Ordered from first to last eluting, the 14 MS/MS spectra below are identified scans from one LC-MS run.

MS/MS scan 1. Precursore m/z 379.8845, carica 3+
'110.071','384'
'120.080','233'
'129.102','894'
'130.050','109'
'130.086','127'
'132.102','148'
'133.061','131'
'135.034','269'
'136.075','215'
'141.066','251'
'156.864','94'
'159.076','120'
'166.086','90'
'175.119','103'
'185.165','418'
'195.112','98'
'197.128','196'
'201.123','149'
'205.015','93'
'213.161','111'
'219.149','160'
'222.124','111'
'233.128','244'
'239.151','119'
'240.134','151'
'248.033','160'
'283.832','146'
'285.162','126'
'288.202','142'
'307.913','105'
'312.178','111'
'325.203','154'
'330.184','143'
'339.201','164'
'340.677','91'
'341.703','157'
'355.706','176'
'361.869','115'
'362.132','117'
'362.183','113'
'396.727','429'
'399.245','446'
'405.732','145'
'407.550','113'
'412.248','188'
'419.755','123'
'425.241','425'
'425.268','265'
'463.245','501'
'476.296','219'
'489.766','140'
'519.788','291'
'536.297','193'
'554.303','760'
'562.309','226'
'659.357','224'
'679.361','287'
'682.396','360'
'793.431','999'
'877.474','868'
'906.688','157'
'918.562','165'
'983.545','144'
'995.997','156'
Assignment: VLDQKEHRL
Assignment confidence: 99%
Observed mass: 1136.632 Da
Marked peaks:
132.102 y1
288.202 y2
554.303 y4
682.396 y5
341.703 y5++
405.732 y6++
463.245 y7++
519.788 y8++
213.161 b2
536.297 y4-H2O
793.431 y6-NH3
396.727 y6-H2O++
185.165 a2
110.071 immonium H

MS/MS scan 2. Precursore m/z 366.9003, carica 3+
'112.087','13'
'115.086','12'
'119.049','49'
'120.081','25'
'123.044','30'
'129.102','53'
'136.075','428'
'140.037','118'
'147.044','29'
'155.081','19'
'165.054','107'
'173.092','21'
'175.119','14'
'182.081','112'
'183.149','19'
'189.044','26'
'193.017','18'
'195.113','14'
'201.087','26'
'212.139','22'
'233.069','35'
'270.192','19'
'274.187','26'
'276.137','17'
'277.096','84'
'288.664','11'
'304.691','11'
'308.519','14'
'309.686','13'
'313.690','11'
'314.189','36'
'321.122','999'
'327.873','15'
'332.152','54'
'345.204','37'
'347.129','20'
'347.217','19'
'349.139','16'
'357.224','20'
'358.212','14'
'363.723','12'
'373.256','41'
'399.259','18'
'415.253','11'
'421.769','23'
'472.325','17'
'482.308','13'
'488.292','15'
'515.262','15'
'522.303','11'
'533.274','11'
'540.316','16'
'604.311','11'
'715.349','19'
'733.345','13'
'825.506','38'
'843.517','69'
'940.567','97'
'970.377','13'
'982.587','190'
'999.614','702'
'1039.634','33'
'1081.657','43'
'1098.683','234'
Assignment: RLSNRVVRV
Assignment confidence: 90%
Observed mass: 1097.679 Da
Marked peaks:
274.187 y2
373.256 y3
472.325 y4
415.253 y7++
270.192 b2
357.224 b3
314.189 b5++
363.723 b6++
825.506 b7
1098.683 precursor
112.087 immonium R-NH3

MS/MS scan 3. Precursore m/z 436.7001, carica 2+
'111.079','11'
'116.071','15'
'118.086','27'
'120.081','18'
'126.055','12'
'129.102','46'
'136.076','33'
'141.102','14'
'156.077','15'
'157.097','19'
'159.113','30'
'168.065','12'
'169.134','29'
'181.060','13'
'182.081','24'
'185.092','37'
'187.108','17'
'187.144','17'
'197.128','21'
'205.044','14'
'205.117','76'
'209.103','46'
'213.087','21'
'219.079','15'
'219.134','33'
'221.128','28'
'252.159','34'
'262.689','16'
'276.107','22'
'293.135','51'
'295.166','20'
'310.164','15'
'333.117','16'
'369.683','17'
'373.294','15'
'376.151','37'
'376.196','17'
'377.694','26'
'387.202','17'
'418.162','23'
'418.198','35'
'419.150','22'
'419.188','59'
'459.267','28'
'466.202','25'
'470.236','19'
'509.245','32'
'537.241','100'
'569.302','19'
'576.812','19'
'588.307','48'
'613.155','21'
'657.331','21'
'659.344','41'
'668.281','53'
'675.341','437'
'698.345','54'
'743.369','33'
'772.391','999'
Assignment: HAAGEAMSV
Assignment confidence: 90%
Observed mass: 871.386 Da
Marked peaks:
118.086 y1
205.117 y2
209.103 b2
466.202 b5
537.241 b6
668.281 b7
187.108 y2-H2O
509.245 a6

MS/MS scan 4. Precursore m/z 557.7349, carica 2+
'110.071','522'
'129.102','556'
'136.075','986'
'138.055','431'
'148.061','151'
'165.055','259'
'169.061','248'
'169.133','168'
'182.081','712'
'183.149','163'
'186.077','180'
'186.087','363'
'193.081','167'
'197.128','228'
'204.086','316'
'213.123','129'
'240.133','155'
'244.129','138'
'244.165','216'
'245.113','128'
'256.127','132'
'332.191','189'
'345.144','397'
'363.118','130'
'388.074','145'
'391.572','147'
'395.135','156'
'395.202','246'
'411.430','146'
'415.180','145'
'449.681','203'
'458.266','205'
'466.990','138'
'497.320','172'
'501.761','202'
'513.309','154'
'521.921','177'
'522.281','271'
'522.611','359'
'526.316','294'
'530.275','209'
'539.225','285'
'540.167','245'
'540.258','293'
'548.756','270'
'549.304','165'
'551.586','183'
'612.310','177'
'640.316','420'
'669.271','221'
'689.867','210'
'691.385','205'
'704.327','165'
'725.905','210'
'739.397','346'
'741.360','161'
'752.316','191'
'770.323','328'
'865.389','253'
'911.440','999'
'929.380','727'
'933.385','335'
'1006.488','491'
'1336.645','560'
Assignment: GQAGM[Oxidation]HATYY
Assignment confidence: 90%
Observed mass: 1113.455 Da
Marked peaks:
182.081 y1
345.144 y2
929.380 y8
186.087 b2
669.271 b7
770.323 b8
933.385 b9
169.061 b2-NH3
752.316 b8-H2O
110.071 immonium H
136.075 immonium Y

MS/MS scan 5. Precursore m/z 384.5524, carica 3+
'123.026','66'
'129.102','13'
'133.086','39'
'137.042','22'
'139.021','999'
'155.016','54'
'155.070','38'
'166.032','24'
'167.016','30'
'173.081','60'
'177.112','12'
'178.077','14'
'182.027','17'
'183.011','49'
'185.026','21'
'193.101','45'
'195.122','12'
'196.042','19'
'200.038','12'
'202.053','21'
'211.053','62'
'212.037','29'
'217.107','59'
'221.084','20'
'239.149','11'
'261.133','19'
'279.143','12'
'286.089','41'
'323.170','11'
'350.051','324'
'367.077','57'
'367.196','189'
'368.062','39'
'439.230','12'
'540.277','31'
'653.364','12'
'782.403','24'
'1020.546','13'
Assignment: LQKEITTRY
Assignment confidence: 90%
Observed mass: 1150.635 Da
Marked peaks:
439.230 y3
540.277 y4
653.364 y5
782.403 y6
1020.546 y8-H2O
177.112 b3-NH3++

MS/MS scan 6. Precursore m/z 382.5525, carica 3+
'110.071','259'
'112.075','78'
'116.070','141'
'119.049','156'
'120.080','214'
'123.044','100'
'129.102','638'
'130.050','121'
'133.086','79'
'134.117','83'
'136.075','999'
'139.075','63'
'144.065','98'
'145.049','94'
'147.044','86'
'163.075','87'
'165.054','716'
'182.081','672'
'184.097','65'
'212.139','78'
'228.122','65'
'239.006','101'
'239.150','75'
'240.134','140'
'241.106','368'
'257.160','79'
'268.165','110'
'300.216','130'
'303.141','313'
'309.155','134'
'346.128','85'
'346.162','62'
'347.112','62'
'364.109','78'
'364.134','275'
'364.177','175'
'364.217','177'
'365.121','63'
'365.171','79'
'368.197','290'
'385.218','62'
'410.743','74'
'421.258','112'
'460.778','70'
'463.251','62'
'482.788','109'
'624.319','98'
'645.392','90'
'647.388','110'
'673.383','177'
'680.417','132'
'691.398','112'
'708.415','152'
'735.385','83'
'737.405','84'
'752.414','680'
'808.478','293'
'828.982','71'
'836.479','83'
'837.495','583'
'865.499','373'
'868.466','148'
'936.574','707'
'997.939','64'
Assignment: KQQNPRLVY
Assignment confidence: 99%
Observed mass: 1144.636 Da
Marked peaks:
182.081 y1
647.388 y5
257.160 b2
385.218 b3
752.414 b6
865.499 b7
482.788 b8++
239.150 b2-H2O
240.134 b2-NH3
120.080 b2-H2O++
368.197 b3-NH3
735.385 b6-NH3
136.075 immonium Y

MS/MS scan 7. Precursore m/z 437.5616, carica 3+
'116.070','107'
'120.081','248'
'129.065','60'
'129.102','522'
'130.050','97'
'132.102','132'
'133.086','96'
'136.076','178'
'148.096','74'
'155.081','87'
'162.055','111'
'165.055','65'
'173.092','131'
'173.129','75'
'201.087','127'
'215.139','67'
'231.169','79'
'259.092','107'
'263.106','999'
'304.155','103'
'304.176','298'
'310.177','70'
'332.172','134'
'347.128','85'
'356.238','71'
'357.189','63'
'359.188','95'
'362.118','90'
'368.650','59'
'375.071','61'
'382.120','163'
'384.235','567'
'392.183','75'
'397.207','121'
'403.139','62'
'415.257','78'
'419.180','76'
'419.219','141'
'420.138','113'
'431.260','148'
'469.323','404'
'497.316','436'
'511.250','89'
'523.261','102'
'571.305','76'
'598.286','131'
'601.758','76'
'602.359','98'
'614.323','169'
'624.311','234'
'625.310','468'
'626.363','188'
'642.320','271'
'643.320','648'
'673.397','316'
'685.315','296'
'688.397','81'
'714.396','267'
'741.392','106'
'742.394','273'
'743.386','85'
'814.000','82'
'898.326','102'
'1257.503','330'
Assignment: RLNLESSNSKY
Assignment confidence: 99%
Observed mass: 1309.663 Da
Marked peaks:
310.177 y2
397.207 y3
511.250 y4
598.286 y5
685.315 y6
384.235 b3
497.316 b4
626.363 b5
356.238 a3
469.323 a4
136.076 immonium Y

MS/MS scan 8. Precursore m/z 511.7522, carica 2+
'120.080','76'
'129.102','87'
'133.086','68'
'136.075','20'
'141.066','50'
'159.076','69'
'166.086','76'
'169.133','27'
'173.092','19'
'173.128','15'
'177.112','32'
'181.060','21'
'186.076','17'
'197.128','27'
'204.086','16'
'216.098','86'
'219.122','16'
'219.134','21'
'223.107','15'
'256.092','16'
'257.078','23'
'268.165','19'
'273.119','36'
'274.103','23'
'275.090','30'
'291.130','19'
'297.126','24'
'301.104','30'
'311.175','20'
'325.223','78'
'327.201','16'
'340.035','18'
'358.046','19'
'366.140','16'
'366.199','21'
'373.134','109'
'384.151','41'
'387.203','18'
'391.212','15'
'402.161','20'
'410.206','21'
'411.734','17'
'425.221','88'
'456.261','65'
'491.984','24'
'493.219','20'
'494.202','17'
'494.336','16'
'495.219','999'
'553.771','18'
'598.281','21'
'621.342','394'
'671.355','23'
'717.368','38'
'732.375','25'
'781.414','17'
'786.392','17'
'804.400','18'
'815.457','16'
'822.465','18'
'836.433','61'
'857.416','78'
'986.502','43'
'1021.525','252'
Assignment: GESQPVKMF
Assignment confidence: 99%
Observed mass: 1021.490 Da
Marked peaks:
166.086 y1
297.126 y2
425.221 y3
621.342 y5
311.175 y5++
836.433 y7
274.103 b3
402.161 b4
598.281 b6
857.416 b8
732.375 y6-NH3
410.206 y7-NH3++
256.092 b3-H2O
384.151 b4-H2O
159.076 a2
325.223 PVK internal
456.261 PVKM internal
120.080 immonium F

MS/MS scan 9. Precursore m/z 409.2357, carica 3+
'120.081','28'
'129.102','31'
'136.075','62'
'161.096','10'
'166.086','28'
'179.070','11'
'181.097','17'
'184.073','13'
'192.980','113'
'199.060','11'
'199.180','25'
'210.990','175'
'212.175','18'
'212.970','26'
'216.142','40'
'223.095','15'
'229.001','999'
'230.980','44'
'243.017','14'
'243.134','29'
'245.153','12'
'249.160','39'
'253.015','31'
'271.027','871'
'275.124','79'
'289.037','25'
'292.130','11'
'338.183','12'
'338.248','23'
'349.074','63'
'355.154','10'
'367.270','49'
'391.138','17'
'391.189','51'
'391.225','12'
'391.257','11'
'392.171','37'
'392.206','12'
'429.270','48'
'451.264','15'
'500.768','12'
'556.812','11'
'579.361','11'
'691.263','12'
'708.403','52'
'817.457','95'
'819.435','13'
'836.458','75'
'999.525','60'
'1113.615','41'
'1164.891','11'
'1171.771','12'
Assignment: LLYQEKIRY
Assignment confidence: 90%
Observed mass: 1224.685 Da
Marked peaks:
338.183 y2
451.264 y3
579.361 y4
708.403 y5
836.458 y6
999.525 y7
556.812 y8++
819.435 y6-NH3
199.180 a2
136.075 immonium Y

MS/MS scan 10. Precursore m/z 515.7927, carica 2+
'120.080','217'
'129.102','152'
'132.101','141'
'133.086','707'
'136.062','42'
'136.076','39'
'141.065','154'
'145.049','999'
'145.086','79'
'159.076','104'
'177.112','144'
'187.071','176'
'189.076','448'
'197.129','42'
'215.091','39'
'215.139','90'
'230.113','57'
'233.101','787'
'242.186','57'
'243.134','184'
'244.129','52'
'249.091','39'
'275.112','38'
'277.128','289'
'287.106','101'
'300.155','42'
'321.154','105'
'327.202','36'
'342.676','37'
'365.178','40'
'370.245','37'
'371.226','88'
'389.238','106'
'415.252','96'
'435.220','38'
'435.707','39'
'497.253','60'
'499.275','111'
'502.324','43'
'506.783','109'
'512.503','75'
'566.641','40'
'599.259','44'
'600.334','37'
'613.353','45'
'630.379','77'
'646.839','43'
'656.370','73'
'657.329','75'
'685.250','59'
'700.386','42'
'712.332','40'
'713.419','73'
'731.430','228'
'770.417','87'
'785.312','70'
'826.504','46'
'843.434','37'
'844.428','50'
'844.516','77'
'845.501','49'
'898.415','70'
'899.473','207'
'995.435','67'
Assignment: GELTQLKEL
Assignment confidence: 99%
Observed mass: 1029.571 Da
Marked peaks:
132.101 y1
389.238 y3
502.324 y4
630.379 y5
731.430 y6
844.516 y7
187.071 b2
300.155 b3
899.473 b8
243.134 y2-H2O
371.226 y3-H2O
613.353 y5-NH3
713.419 y6-H2O
826.504 y7-H2O
159.076 a2
506.783 precursor-H2O++
370.245 QLK internal

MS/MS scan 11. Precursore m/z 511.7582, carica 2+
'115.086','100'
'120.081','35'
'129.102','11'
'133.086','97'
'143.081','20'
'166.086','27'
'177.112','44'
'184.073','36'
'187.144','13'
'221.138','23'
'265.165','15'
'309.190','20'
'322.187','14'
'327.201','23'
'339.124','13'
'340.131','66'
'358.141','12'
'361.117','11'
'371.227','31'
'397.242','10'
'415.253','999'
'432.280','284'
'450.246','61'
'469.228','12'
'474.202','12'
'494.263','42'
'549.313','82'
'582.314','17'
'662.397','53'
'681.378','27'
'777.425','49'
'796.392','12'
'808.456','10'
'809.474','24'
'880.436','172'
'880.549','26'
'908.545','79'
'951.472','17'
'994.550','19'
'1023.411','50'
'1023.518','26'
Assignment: AACDLVQRF
Assignment confidence: 99%
Observed mass: 1021.502 Da
Marked peaks:
166.086 y1
322.187 y2
450.246 y3
549.313 y4
662.397 y5
777.425 y6
880.436 y7
951.472 y8
143.081 b2
361.117 b4
474.202 b5
115.086 a2
120.081 immonium F

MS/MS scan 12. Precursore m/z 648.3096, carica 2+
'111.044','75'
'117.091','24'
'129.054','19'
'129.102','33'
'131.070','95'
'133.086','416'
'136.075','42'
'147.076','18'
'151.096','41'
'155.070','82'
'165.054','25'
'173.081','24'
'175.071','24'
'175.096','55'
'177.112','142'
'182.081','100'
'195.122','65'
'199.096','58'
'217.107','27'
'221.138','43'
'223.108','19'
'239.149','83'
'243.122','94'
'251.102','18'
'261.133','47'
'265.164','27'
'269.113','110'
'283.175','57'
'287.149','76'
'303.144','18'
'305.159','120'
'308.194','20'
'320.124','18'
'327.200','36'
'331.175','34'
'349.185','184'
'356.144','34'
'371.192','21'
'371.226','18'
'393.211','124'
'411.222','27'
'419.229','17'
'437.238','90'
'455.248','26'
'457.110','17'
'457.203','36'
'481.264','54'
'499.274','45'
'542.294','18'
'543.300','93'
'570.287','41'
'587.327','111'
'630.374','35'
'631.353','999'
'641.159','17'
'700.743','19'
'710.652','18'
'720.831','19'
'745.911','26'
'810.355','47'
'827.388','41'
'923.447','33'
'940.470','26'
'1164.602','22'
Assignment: IDNNIEQISSY
Assignment confidence: 90%
Observed mass: 1294.605 Da
Marked peaks:
182.081 y1
269.113 y2
356.144 y3
457.203 b4
570.287 b5
827.388 b7
940.470 b8
251.102 y2-H2O
810.355 b7-NH3
923.447 b8-NH3
542.294 a5
136.075 immonium Y

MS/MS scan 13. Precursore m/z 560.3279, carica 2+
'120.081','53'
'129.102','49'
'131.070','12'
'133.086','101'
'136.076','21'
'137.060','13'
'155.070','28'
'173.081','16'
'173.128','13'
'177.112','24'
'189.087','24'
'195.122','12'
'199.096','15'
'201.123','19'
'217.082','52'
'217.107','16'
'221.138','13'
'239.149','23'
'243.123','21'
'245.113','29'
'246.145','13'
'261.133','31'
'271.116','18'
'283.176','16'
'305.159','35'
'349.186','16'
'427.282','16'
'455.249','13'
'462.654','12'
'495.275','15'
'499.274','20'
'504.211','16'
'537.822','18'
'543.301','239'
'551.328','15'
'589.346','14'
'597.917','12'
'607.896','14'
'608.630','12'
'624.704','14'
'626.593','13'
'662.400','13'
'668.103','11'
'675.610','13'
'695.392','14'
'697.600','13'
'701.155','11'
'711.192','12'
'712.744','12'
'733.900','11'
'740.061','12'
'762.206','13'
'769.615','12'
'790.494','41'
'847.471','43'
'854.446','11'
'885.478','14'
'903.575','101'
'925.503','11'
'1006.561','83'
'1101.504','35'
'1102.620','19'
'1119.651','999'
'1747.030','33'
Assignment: SELKRLFNL
Assignment confidence: 90%
Observed mass: 1118.641 Da
Marked peaks:
246.145 y2
662.400 y5
790.494 y6
903.575 y7
217.082 b2
189.087 a2
551.328 precursor-H2O++
1119.651 precursor
120.081 immonium F

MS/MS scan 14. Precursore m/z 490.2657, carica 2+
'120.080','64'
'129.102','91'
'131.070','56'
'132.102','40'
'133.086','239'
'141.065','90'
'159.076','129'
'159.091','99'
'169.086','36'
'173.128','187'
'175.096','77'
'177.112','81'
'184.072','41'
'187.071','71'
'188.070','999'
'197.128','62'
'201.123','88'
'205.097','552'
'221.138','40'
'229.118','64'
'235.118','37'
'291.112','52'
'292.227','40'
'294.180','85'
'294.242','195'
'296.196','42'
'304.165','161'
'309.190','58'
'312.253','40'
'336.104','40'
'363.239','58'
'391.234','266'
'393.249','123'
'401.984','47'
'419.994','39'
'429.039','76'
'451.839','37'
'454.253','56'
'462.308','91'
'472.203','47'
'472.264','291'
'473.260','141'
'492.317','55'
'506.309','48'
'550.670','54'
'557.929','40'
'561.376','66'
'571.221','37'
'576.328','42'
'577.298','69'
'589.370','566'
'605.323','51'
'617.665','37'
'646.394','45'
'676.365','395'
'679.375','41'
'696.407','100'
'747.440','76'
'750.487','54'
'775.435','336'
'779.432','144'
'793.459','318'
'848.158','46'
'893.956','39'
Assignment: GEPPPVVVW
Assignment confidence: 99%
Observed mass: 978.517 Da
Marked peaks:
205.097 y1
304.165 y2
696.407 y6
793.459 y7
187.071 b2
577.298 b6
676.365 b7
775.435 b8
159.076 a2
747.440 a8
294.180 PPV internal
296.196 PVV internal
391.234 PPPV internal
393.249 PPVV internal
492.317 PPVVV internal
589.370 PPPVVV internal
159.091 immonium W

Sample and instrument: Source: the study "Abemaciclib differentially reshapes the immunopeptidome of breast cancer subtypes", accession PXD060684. Sample source (organism): Homo sapiens. The sample: strain: CAMA-1; material: cell line; health: breast adenocarcinoma (HR+); treatment: abemaciclib. No digest: the peptides were measured without adding a protease. Run on LTQ FT.